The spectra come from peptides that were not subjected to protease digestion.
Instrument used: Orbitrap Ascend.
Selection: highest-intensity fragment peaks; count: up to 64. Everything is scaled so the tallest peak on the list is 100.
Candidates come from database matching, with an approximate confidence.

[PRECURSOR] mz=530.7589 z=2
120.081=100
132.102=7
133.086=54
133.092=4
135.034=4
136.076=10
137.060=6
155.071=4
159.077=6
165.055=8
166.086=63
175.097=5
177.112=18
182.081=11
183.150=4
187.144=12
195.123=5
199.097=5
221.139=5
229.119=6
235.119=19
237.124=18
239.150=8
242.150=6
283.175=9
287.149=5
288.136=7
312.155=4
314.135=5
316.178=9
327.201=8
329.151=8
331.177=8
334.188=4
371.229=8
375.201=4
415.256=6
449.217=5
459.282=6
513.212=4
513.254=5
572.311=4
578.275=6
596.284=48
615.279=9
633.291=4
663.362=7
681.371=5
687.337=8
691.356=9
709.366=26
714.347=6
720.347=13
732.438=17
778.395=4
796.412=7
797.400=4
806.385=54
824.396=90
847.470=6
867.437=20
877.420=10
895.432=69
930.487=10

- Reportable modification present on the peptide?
  No, there is none to report.

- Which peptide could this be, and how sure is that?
  HPVDFLDAF (prob. 0.99)

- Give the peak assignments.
  166.086 y1 +F, 237.124 y2 +A, 235.119 b2 +HP, 334.188 b3 +V, 449.217 b4 +D, 596.284 b5 +F, 709.366 b6 +L, 824.396 b7 +D, 895.432 b8 +A, 316.178 b3-H2O, 578.275 b5-H2O, 691.356 b6-H2O, 806.385 b7-H2O, 877.420 b8-H2O, 681.371 a6, 867.437 a8, 229.119 internal LD, 312.155 internal PVD, 572.311 internal PVDFL, 687.337 internal PVDFLD, 120.081 imm(F)

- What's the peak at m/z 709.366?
  At m/z 709.366 the ion is b6, which denotes the first 6 residues (HPVDFL), charge 1+.

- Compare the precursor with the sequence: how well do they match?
  m/z (calc) = 530.7585; error = +0.7 ppm.

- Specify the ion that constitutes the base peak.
  m/z 120.081 corresponds to imm(F), i.e. the immonium ion of phenylalanine.